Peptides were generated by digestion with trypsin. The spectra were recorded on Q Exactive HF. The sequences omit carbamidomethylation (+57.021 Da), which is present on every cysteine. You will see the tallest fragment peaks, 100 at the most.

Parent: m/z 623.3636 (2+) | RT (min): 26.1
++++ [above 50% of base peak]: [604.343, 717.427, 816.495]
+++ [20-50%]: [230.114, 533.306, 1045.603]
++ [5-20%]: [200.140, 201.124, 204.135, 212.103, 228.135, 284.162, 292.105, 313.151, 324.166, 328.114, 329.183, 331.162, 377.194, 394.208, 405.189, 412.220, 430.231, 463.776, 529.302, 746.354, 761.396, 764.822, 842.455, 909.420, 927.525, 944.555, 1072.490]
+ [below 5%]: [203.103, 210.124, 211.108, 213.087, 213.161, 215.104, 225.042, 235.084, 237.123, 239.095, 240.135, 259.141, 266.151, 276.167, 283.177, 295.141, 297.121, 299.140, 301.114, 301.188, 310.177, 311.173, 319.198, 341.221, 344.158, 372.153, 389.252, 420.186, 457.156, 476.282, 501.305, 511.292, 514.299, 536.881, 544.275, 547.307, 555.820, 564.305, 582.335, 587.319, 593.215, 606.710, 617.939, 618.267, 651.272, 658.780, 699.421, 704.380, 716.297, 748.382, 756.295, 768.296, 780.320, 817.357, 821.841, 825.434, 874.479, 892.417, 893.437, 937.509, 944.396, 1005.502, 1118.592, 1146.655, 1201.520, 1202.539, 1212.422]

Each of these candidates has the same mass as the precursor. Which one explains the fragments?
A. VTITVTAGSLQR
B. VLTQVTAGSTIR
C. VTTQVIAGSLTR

C fits best. The number of matched b and y ions is 3 for A, 6 for B and 13 for C.

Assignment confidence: 0.99
Assignments: 276.167: y2; 389.252: y3; 476.282: y4; 533.306: y5; 604.343: y6; 717.427: y7; 816.495: y8; 944.555: y9; 1045.603: y10; 1146.655: y11; 201.124: b2; 430.231: b4; 529.302: b5; 259.141: y2-NH3; 587.319: y6-NH3; 699.421: y7-H2O; 927.525: y9-NH3; 463.776: y9-H2O++; 514.299: y10-H2O++; 284.162: b3-H2O; 412.220: b4-H2O; 511.292: b5-H2O; 501.305: a5; 200.140: internal-QV-CO; 203.103: internal-TT; 212.103: internal-TQ-H2O; 213.161: internal-VI; 228.135: internal-QV; 230.114: internal-TQ; 311.173: internal-TQV-H2O; 313.151: internal-TTQ-H2O; 329.183: internal-TQV; 331.162: internal-TTQ; 341.221: internal-QVI